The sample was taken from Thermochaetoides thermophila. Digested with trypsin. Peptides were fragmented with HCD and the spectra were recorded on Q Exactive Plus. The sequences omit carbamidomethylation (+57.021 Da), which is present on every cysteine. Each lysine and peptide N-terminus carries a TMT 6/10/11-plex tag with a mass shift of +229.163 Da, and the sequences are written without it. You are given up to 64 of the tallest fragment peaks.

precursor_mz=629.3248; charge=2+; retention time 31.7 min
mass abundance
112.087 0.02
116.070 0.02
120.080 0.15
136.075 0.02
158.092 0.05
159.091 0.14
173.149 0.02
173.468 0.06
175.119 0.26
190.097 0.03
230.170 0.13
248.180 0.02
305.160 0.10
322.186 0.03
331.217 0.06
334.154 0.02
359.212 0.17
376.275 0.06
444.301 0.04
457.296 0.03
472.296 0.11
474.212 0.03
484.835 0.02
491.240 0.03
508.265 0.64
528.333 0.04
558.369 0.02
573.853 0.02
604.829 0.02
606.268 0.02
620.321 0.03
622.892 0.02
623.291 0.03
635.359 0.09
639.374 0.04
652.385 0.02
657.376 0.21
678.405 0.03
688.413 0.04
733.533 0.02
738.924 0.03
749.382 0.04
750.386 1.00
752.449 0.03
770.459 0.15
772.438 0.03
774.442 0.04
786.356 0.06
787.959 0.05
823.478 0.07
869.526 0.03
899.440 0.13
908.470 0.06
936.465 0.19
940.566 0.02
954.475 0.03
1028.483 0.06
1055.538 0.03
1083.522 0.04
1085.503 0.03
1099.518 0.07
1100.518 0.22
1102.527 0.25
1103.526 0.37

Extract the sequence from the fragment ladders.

The neutral mass calculated from the precursor m/z 629.3248 and charge 2+ is 1256.635 Da.

y series, C-terminal residue first, counted from water plus a proton (19.018):
y1 175.119: +156.101 = R
y2 322.186: +147.067 = F
y3 508.265: +186.079 = W
y4 623.291: +115.026 = D
y5 786.356: +163.065 = Y
y6 899.440: +113.084 = L/I
Remainder from the last y ion to MH+: 358.20 = E with the terminal +229.16

b series, read from the N-terminus, beginning at a proton (1.007):
b1 359.212: +358.205 = E with the terminal +229.16
b2 472.296: +113.084 = L/I
b3 635.359: +163.063 = Y
b4 750.386: +115.027 = D
b5 936.465: +186.079 = W
b6 1083.522: +147.057 = F
The whole peptide (MH+ - H2O) lies 156.11 above the last b ion, matching R

The assignment is EIYDWFR, and calculation gives its mass as 1256.639 Da. The mass differences alone cannot distinguish L from I.

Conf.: 99%
Matched peaks: 175.119 y1 +R, 322.186 y2 +F, 508.265 y3 +W, 623.291 y4 +D, 786.356 y5 +Y, 899.440 y6 +I, 359.212 b1 +E, 472.296 b2 +I, 635.359 b3 +Y, 750.386 b4 +D, 936.465 b5 +W, 1083.522 b6 +F, 158.092 y1-NH3, 305.160 y2-NH3, 491.240 y3-NH3, 606.268 y4-NH3, 331.217 a1, 444.301 a2, 908.470 a5, 1055.538 a6, 620.321 precursor-H2O++, 334.154 internal-WF, 112.087 immonium R-NH3, 120.080 immonium F, 136.075 immonium Y, 159.091 immonium W, 230.170 intact tag